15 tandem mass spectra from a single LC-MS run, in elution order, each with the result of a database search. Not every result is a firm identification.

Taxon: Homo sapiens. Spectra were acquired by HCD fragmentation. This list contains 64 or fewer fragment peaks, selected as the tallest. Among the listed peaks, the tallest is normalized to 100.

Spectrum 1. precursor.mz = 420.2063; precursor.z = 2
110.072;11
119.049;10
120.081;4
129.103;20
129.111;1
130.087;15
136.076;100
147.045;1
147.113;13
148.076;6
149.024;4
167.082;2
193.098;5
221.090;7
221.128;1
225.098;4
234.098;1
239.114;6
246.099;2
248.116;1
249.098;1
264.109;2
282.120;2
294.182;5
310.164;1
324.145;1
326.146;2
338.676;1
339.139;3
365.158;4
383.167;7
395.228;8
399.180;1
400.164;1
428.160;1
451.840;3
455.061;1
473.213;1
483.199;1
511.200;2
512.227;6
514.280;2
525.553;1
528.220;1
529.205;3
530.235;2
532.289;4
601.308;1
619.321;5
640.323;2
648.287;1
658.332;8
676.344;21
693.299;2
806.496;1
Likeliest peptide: YGSHTFK - very strong
Mods: none
Precursor mass error: +0.8 ppm
Neutral mass: 838.398 Da
Order taken from the database: none
What each peak is: 110.072 -> Imm-H, 120.081 -> Imm-F, 129.103 -> y1-H2O, 130.087 -> y1-NH3, 136.076 -> Imm-Y, 147.113 -> y1, 193.098 -> a2, 221.090 -> b2, 225.098 -> internal SH, 239.114 -> internal HT, 264.109 -> internal GSH-H2O, 282.120 -> internal GSH, 294.182 -> y2, 310.164 -> y5 2+, 326.146 -> internal SHT, 338.676 -> y6 2+, 383.167 -> internal GSHT, 395.228 -> y3, 473.213 -> internal SHTF, 514.280 -> y4-H2O, 528.220 -> b5-H2O, 532.289 -> y4, 601.308 -> y5-H2O, 619.321 -> y5, 658.332 -> y6-H2O, 676.344 -> y6, 693.299 -> b6

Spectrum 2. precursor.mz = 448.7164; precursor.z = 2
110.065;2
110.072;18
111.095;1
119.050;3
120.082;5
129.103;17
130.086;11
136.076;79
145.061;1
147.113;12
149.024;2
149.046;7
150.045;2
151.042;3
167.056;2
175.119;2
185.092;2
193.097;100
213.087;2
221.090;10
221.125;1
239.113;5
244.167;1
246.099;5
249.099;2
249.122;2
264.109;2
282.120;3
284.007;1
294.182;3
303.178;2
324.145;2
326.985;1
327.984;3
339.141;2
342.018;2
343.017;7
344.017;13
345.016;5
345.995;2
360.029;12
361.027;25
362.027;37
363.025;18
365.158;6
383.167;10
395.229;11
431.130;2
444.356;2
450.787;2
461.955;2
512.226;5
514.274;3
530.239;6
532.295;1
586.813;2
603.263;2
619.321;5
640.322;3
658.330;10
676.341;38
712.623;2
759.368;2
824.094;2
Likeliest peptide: GYGSHTFK - very strong
Mods: none
Precursor mass error: -0.6 ppm
Neutral mass: 895.418 Da
Order taken from the database: G1-Y2
What each peak is: 110.072 -> Imm-H, 120.082 -> Imm-F, 129.103 -> y1-H2O, 130.086 -> y1-NH3, 136.076 -> Imm-Y, 145.061 -> internal GS, 147.113 -> y1, 193.097 -> a2, 221.090 -> b2, 239.113 -> internal HT, 249.122 -> internal TF, 264.109 -> internal GSH-H2O, 282.120 -> internal GSH, 294.182 -> y2, 383.167 -> internal GSHT, 395.229 -> y3, 514.274 -> y4-H2O, 532.295 -> y4, 619.321 -> y5, 658.330 -> y6-H2O, 676.341 -> y6

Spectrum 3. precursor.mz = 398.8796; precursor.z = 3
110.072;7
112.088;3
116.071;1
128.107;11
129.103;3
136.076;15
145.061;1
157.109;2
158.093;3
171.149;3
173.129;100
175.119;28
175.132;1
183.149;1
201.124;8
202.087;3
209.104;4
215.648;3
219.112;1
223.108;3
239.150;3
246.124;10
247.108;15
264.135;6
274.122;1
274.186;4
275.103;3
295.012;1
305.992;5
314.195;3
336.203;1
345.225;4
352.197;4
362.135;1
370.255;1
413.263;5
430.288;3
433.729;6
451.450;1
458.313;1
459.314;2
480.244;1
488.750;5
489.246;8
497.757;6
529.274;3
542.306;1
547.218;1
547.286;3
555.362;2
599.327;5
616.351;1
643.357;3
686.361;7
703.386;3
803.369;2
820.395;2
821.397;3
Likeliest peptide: SIQYSGEVRR - very strong
Mods: none
Precursor mass error: +1.4 ppm
Neutral mass: 1193.617 Da
Order taken from the database: S1-I2, G6-E7, V8-R9
What each peak is: 112.088 -> Imm-R-NH3, 136.076 -> Imm-Y, 145.061 -> internal SG, 157.109 -> y1-H2O, 158.093 -> y1-NH3, 173.129 -> a2, 175.119 -> y1, 201.124 -> b2, 215.648 -> y3 2+, 314.195 -> y2-NH3, 352.197 -> y6 2+, 413.263 -> y3-NH3, 430.288 -> y3, 433.729 -> y7 2+, 488.750 -> y8-H2O 2+, 489.246 -> y8-NH3 2+, 497.757 -> y8 2+, 542.306 -> y4-NH3, 599.327 -> y5-NH3, 616.351 -> y5, 686.361 -> y6-NH3, 703.386 -> y6

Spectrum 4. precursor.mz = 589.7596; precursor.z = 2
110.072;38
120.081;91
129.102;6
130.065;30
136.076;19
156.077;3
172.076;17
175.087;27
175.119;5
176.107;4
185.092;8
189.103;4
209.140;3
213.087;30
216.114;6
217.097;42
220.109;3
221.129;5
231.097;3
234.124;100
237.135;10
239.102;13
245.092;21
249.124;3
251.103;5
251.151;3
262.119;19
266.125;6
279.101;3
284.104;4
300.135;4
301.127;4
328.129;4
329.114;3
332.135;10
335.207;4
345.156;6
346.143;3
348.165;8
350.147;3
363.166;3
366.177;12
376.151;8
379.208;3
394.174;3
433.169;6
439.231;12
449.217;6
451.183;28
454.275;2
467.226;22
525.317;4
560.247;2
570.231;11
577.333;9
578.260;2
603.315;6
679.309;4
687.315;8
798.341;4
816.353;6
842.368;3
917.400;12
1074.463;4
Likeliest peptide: NFTEVHPDYG - very strong
Mods: none
Precursor mass error: +0.5 ppm
Neutral mass: 1177.505 Da
Order taken from the database: N1-F2, V5-H6, P7-D8, Y9-G10
What each peak is: 110.072 -> Imm-H, 120.081 -> Imm-F, 136.076 -> Imm-Y, 185.092 -> internal PD-CO, 209.140 -> internal VH-CO, 213.087 -> internal PD, 221.129 -> internal FT-CO, 231.097 -> internal TE, 234.124 -> a2, 237.135 -> internal VH, 239.102 -> y2, 245.092 -> b2-NH3, 249.124 -> internal FT, 262.119 -> b2, 345.156 -> b3-H2O, 346.143 -> b3-NH3, 348.165 -> internal EVH-H2O, 350.147 -> internal HPD, 363.166 -> b3, 366.177 -> internal EVH, 376.151 -> internal PDY, 433.169 -> y4-H2O, 449.217 -> internal VHPD, 451.183 -> y4, 467.226 -> internal TEVH, 570.231 -> y5-H2O, 687.315 -> y6, 798.341 -> y7-H2O, 816.353 -> y7, 917.400 -> y8

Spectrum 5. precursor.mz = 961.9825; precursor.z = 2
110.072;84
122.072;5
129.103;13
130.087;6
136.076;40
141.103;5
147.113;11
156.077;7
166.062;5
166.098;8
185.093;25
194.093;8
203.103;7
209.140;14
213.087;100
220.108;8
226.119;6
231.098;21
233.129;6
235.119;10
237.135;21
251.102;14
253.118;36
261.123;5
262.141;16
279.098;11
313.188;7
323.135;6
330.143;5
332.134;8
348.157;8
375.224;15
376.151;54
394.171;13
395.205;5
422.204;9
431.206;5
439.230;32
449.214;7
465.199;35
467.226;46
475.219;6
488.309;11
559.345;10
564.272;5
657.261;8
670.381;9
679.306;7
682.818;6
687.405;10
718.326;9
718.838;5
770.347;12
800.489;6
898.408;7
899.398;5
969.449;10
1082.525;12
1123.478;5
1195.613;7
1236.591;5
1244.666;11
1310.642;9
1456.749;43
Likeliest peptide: TEVHPDYGSHIQALLDK - very strong
Mods: none
Precursor mass error: -1.5 ppm
Neutral mass: 1921.950 Da
Order taken from the database: T1-E2, V3-H4, P5-D6, Y7-G8, S9-H10
What each peak is: 110.072 -> Imm-H, 129.103 -> y1-H2O, 130.087 -> y1-NH3, 136.076 -> Imm-Y, 147.113 -> y1, 203.103 -> a2, 209.140 -> internal VH-CO, 213.087 -> b2-H2O, 231.098 -> b2, 235.119 -> internal HP, 237.135 -> internal VH, 251.102 -> internal DY-CO, 262.141 -> y2, 279.098 -> internal DY, 313.188 -> internal IQA, 375.224 -> y3, 376.151 -> internal PDY, 395.205 -> internal GSHI, 439.230 -> a4, 449.214 -> b4-H2O, 467.226 -> b4, 488.309 -> y4, 559.345 -> y5, 657.261 -> internal PDYGSH, 670.381 -> y6-NH3, 679.306 -> b6, 682.818 -> b12 2+, 687.405 -> y6, 800.489 -> y7, 899.398 -> b8, 1123.478 -> b10, 1244.666 -> y11, 1456.749 -> y13

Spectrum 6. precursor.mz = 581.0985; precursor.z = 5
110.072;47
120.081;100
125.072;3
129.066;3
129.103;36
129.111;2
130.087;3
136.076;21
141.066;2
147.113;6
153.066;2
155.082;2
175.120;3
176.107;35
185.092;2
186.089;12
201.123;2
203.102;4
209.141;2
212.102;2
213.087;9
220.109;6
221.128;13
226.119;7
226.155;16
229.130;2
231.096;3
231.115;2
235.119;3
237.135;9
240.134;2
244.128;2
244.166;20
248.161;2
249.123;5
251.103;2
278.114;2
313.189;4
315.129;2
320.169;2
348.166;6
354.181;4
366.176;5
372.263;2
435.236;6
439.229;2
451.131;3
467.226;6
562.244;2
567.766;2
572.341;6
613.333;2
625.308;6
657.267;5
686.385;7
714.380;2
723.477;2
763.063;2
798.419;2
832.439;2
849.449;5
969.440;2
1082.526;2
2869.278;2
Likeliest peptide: FTEVHPDYGSHIQALLDKYNAEKPK with an M+1 precursor - strong
Mods: none
Neutral mass: 2900.456 Da (M+1 peak)
Order taken from the database: F1-T2, E3-H5, P6-K18, A21-E22
What each peak is: 110.072 -> Imm-H, 120.081 -> Imm-F, 129.103 -> y1-H2O, 130.087 -> y1-NH3, 136.076 -> Imm-Y, 147.113 -> y1, 185.092 -> internal PD-CO, 186.089 -> internal NA, 203.102 -> internal TE-CO, 209.141 -> internal VH-CO, 213.087 -> internal PD, 221.128 -> a2, 226.155 -> y2-H2O, 231.096 -> internal TE, 231.115 -> b2-H2O, 235.119 -> internal HP, 237.135 -> internal VH, 244.128 -> internal DK, 244.166 -> y2, 249.123 -> b2, 278.114 -> internal YN, 313.189 -> internal IQA, 315.129 -> internal NAE, 348.166 -> internal EVH-H2O, 366.176 -> internal EVH, 372.263 -> y3, 467.226 -> internal TEVH, 572.341 -> y5, 657.267 -> internal PDYGSH, 686.385 -> y6, 763.063 -> y20 3+, 849.449 -> y7

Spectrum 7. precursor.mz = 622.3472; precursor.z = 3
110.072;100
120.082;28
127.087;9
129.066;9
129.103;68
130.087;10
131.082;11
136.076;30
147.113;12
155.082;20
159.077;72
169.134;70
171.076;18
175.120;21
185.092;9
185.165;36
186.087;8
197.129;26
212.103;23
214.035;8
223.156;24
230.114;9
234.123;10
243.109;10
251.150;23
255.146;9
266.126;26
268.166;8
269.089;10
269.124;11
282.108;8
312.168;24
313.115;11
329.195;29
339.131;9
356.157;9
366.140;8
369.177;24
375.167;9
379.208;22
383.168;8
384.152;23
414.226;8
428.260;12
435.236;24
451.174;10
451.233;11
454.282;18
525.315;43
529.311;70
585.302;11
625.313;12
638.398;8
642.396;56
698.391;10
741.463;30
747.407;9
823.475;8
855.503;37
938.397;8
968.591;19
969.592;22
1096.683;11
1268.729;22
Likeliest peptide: TGAGNPVGDKLNVITVGPR - very strong
Mods: none
Precursor mass error: +1.7 ppm
Neutral mass: 1864.020 Da
Order taken from the database: T1-G2, G4-V7, G8-D9, G17-P18
What each peak is: 131.082 -> a2, 159.077 -> b2, 175.120 -> y1, 186.087 -> internal GAG, 212.103 -> b3-H2O, 230.114 -> b3, 243.109 -> internal AGN, 255.146 -> y2-NH3, 269.124 -> b4-H2O, 312.168 -> y3-NH3, 329.195 -> y3, 369.177 -> internal PVGD, 383.168 -> b5-H2O, 384.152 -> b5-NH3, 428.260 -> y4, 529.311 -> y5, 642.396 -> y6, 741.463 -> y7, 855.503 -> y8, 968.591 -> y9, 969.592 -> y9 isotope, 1096.683 -> y10, 1268.729 -> y12

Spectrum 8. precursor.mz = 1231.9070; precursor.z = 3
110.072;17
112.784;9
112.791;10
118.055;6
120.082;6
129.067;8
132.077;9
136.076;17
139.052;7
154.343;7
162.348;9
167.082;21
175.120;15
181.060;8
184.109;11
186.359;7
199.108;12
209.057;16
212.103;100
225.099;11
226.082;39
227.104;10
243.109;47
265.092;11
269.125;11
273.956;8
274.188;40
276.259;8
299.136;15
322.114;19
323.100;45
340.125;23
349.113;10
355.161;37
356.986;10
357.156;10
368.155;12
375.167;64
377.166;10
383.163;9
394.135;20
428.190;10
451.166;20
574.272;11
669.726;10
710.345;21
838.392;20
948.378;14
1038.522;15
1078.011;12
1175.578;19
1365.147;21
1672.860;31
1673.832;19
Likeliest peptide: NQGGAPNYYPNSFGAPEQQPSALEHSIQYSGEVR with an M+1 precursor - moderate; alternatively NQGGAPNYYPN[Deamidated]SFGAPEQQPSALEHSIQYSGEVR - very weak
Neutral mass: 3692.699 Da (M+1 peak)
What each peak is (best match): 110.072 -> Imm-H, 120.082 -> Imm-F, 136.076 -> Imm-Y, 175.120 -> y1, 225.099 -> b2-H2O, 226.082 -> b2-NH3, 243.109 -> b2, 274.188 -> y2, 299.136 -> internal PNS, 340.125 -> b4-NH3, 355.161 -> internal PEQ, 357.156 -> b4, 375.167 -> internal PNY, 428.190 -> b5, 710.345 -> y6, 838.392 -> y7, 948.378 -> b9-NH3, 1038.522 -> y9, 1078.011 -> y19 2+, 1175.578 -> y10, 1672.860 -> y15

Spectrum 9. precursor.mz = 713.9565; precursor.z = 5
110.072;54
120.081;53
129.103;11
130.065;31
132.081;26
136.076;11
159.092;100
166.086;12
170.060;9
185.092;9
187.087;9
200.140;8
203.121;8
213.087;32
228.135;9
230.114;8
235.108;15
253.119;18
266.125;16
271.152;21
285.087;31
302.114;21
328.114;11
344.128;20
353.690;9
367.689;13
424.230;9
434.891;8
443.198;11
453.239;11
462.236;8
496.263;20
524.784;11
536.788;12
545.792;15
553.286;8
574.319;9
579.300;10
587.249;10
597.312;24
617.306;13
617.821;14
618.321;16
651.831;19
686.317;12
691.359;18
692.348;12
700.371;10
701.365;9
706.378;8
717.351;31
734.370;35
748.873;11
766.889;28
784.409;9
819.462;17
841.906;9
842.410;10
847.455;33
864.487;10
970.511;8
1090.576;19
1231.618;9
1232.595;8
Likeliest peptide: RNPQTHLKDPDMVWDFWSLRPESLHQVSF - strong
Mods: none
Precursor mass error: +2.8 ppm
Neutral mass: 3564.746 Da
Order taken from the database: R1-N2, P3-Q4, K8-D9, P10-D11, W14-W17, S18-L24, H25-V27
What each peak is: 110.072 -> Imm-H, 120.081 -> Imm-F, 159.092 -> Imm-W, 166.086 -> y1, 185.092 -> internal DP-CO, 200.140 -> internal QV-CO, 213.087 -> internal DP, 228.135 -> internal QV, 230.114 -> internal QT, 235.108 -> y2-H2O, 253.119 -> y2, 266.125 -> internal HQ, 271.152 -> b2, 302.114 -> internal WD, 328.114 -> internal DPD, 344.128 -> internal PDM, 367.689 -> b6 2+, 424.230 -> b7 2+, 434.891 -> b11 3+, 443.198 -> internal PDMV, 462.236 -> y4-H2O, 496.263 -> b4, 536.788 -> b9-H2O 2+, 545.792 -> b9 2+, 579.300 -> b5-H2O, 597.312 -> b5, 617.306 -> y5, 651.831 -> b11 2+, 700.371 -> y12 2+, 706.378 -> a6, 717.351 -> b12 2+, 734.370 -> b6, 766.889 -> b13 2+, 784.409 -> y13-H2O 2+, 819.462 -> a7, 847.455 -> b7, 1090.576 -> b9

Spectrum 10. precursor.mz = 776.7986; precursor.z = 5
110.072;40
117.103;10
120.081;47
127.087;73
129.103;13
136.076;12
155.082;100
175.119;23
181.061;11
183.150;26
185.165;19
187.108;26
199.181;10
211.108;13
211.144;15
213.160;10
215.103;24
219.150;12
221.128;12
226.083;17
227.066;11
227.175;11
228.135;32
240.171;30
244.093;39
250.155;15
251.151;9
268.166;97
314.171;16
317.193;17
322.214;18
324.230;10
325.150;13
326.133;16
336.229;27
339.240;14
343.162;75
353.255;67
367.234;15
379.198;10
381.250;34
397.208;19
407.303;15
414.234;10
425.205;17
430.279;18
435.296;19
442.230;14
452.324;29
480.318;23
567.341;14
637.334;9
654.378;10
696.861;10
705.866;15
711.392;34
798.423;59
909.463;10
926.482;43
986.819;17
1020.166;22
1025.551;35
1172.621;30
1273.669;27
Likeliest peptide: DYGSHIQALLDKYNAEKPKNAIHTFVQSGSHLAAR - strong
Mods: none
Precursor mass error: -6.4 ppm
Neutral mass: 3878.957 Da
Order taken from the database: D1-I22, G29-S30
What each peak is: 110.072 -> Imm-H, 120.081 -> Imm-F, 136.076 -> Imm-Y, 175.119 -> y1, 317.193 -> y3, 430.279 -> y4, 567.341 -> y5, 637.334 -> y12 2+, 696.861 -> y13-H2O 2+, 705.866 -> y13 2+, 711.392 -> y7, 798.423 -> y8, 909.463 -> y9-NH3, 926.482 -> y9, 1025.551 -> y10, 1172.621 -> y11, 1273.669 -> y12

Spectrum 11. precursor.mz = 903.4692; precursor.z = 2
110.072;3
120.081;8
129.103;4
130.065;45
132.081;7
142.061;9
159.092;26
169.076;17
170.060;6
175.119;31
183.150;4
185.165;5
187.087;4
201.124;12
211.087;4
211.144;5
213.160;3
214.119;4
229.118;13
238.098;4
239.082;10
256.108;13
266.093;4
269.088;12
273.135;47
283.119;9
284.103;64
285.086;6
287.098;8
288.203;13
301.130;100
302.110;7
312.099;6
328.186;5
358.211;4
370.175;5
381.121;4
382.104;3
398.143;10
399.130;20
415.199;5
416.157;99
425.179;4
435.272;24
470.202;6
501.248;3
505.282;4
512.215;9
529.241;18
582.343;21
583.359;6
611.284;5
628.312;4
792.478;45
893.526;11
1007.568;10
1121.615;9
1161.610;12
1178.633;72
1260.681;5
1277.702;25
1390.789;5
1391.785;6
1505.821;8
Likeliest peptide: NWDLVGNNTPIFFIR - very strong
Mods: none
Precursor mass error: -1.2 ppm
Neutral mass: 1804.924 Da
Order taken from the database: N1-W2, P10-I11
What each peak is: 120.081 -> Imm-F, 159.092 -> Imm-W, 175.119 -> y1, 183.150 -> internal PI-CO, 185.165 -> internal LV-CO, 201.124 -> internal DL-CO, 211.144 -> internal PI, 213.160 -> internal LV, 229.118 -> internal DL, 273.135 -> a2, 283.119 -> b2-H2O, 284.103 -> b2-NH3, 288.203 -> y2, 301.130 -> b2, 328.186 -> internal DLV, 358.211 -> internal PIF, 398.143 -> b3-H2O, 399.130 -> b3-NH3, 415.199 -> internal WDL, 416.157 -> b3, 435.272 -> y3, 501.248 -> a4, 505.282 -> internal PIFF, 512.215 -> b4-NH3, 529.241 -> b4, 582.343 -> y4, 611.284 -> b5-NH3, 628.312 -> b5, 792.478 -> y6, 893.526 -> y7, 1007.568 -> y8, 1121.615 -> y9, 1161.610 -> y10-NH3, 1178.633 -> y10, 1260.681 -> y11-NH3, 1277.702 -> y11, 1390.789 -> y12, 1391.785 -> y12 isotope, 1505.821 -> y13

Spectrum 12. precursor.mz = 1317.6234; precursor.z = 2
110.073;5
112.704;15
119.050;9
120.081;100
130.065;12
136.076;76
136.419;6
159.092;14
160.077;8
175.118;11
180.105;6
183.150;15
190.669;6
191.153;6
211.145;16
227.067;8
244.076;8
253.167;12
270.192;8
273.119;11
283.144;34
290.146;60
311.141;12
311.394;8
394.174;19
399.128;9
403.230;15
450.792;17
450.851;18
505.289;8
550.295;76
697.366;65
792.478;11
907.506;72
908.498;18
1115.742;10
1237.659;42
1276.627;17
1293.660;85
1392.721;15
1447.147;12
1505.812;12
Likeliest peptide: FYTEDGNWDLVGNNTPIFFIRD with an M+1 precursor - strong
Mods: none
Neutral mass: 2633.232 Da (M+1 peak)
Order taken from the database: F1-Y2, T3-D9, G12-T15, P16-I17, R21-D22
What each peak is: 120.081 -> Imm-F, 136.076 -> Imm-Y, 159.092 -> Imm-W, 183.150 -> internal PI-CO, 211.145 -> internal PI, 270.192 -> internal IR, 273.119 -> y2-NH3, 283.144 -> a2, 290.146 -> y2, 311.141 -> b2, 394.174 -> b3-H2O, 403.230 -> y3, 550.295 -> y4, 697.366 -> y5, 907.506 -> y7, 1276.627 -> y11-NH3, 1293.660 -> y11, 1392.721 -> y12, 1505.812 -> y13

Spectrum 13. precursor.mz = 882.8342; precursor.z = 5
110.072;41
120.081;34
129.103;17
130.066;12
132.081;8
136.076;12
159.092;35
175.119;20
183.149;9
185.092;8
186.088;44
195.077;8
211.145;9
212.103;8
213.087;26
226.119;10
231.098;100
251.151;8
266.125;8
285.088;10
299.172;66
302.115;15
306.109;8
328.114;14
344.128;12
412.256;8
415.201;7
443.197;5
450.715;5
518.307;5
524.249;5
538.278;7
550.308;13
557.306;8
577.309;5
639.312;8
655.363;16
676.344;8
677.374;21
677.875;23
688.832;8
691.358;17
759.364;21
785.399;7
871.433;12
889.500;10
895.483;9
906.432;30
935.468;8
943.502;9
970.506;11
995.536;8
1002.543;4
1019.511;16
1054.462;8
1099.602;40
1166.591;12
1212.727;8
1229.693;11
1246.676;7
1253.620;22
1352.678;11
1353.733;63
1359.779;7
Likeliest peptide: NPQTHLKDPDMVWDFWSLRPESLHQVSFLFSDRGIPD - strong
Mods: none
Precursor mass error: +0.4 ppm
Neutral mass: 4409.135 Da
Order taken from the database: N1-P2, Q3-L6, K7-M11, W13-Q25, S31-D32, R33-I35, P36-D37
What each peak is: 110.072 -> Imm-H, 120.081 -> Imm-F, 159.092 -> Imm-W, 195.077 -> b2-NH3, 212.103 -> b2, 213.087 -> y2-H2O, 231.098 -> y2, 328.114 -> internal DPD, 344.128 -> internal PDM, 443.197 -> internal PDMV, 557.306 -> y5, 577.309 -> internal PQTHL, 639.312 -> b11 2+, 688.832 -> b12 2+, 691.358 -> b6, 759.364 -> y7, 906.432 -> y8, 1019.511 -> y9, 1166.591 -> y10, 1253.620 -> y11, 1352.678 -> y12

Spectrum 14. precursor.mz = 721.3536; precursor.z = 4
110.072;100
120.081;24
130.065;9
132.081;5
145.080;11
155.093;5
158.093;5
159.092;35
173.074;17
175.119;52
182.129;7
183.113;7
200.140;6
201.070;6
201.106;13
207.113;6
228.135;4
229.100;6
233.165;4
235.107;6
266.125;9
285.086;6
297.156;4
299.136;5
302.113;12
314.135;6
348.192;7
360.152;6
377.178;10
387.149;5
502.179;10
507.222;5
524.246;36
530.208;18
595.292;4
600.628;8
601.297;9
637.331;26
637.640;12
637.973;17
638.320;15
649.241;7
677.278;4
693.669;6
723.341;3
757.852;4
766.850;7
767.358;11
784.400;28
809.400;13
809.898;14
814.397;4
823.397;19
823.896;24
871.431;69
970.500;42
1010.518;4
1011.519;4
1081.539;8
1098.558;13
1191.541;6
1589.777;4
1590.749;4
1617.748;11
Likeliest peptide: MVWDFWSLRPESLHQVSFLFSDR - strong
Mods: none
Precursor mass error: -5.4 ppm
Neutral mass: 2881.385 Da
Order taken from the database: M1-H14, S21-D22
What each peak is: 110.072 -> Imm-H, 120.081 -> Imm-F, 158.093 -> y1-NH3, 159.092 -> Imm-W, 175.119 -> y1, 200.140 -> internal QV-CO, 207.113 -> internal SF-CO, 228.135 -> internal QV, 235.107 -> internal SF, 266.125 -> internal HQ, 302.113 -> internal WD, 314.135 -> internal PES, 348.192 -> internal SFL, 360.152 -> y3-NH3, 377.178 -> y3, 507.222 -> y4-NH3, 524.246 -> y4, 637.331 -> y5, 784.400 -> y6, 871.431 -> y7, 970.500 -> y8, 1081.539 -> y9-NH3, 1098.558 -> y9

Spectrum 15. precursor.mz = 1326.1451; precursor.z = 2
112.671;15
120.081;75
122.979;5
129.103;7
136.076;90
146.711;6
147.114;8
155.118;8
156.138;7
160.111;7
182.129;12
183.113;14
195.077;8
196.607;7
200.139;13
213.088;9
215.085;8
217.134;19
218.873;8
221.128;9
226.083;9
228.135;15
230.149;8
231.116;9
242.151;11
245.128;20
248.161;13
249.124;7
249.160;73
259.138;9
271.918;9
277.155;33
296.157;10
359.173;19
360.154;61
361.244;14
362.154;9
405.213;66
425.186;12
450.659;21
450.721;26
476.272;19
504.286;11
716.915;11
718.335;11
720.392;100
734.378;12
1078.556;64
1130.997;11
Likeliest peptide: YIQVMTFNQAETFPFNPFDLTK - strong
Mods: none
Precursor mass error: -0.8 ppm
Neutral mass: 2650.276 Da
Order taken from the database: Y1-I2, M5-F13, P14-N16, P17-F18
What each peak is: 120.081 -> Imm-F, 129.103 -> y1-H2O, 136.076 -> Imm-Y, 147.114 -> y1, 200.139 -> internal QV-CO, 217.134 -> internal FP-CO, 221.128 -> internal TF-CO, 228.135 -> internal QV, 230.149 -> y2-H2O, 231.116 -> internal VM, 242.151 -> internal IQ, 245.128 -> internal FP, 248.161 -> y2, 249.124 -> internal TF, 249.160 -> a2, 277.155 -> b2, 359.173 -> internal QVM, 360.154 -> internal PFD, 361.244 -> y3, 405.213 -> b3, 476.272 -> y4, 504.286 -> b4, 720.392 -> y6, 1078.556 -> y9